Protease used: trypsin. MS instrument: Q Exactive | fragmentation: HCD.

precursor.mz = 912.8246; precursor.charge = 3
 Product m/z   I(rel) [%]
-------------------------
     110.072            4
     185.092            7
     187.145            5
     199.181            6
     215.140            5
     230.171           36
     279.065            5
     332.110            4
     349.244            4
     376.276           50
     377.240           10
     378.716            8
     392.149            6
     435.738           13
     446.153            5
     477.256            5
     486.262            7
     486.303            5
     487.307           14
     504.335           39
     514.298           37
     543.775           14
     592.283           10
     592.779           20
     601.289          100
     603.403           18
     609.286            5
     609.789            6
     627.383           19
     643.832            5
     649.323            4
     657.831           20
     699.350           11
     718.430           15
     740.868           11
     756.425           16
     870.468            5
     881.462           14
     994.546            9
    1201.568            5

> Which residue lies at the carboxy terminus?
K, lysine.

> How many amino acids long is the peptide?
Number of residues: 19.

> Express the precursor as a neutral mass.
2735.452 Da. Working: subtract the proton mass 1.00728 from the m/z, then multiply by 3.

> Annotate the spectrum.
376.28 y1, 504.34 y2, 603.40 y3, 718.43 y4, 881.46 y5, 994.55 y6, 377.24 b1, 514.30 b2, 627.38 b3, 756.43 b4, 378.72 b4^2, 870.47 b5, 435.74 b5^2, 486.26 b6^2, 543.78 b7^2, 1201.57 b8, 601.29 b8^2, 657.83 b9^2, 487.31 y2-NH3, 477.26 b6-H2O^2, 592.28 b8-H2O^2, 592.78 b8-NH3^2, 649.32 b9-NH3^2, 699.35 b10-H2O^2, 349.24 a1, 486.30 a2, 187.15 int(LT-CO), 215.14 int(LT), 279.07 int(M[+31.9898]D), 332.11 int(TDD), 392.15 int(IM[+31.9898]D), 446.15 int(NTDD), 110.07 H immonium, 230.17 intact tag

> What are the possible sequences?
1. [+229.1629]-FHIENTDDLTTLIIM[+31.9898]DVQK[+229.1629] (0.90)

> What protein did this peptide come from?
Titin (Ttn, A2ASS6), residues 35167 to 35185.

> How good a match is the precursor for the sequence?
That is an error of +2.3 ppm, since the calculated m/z is 912.8225.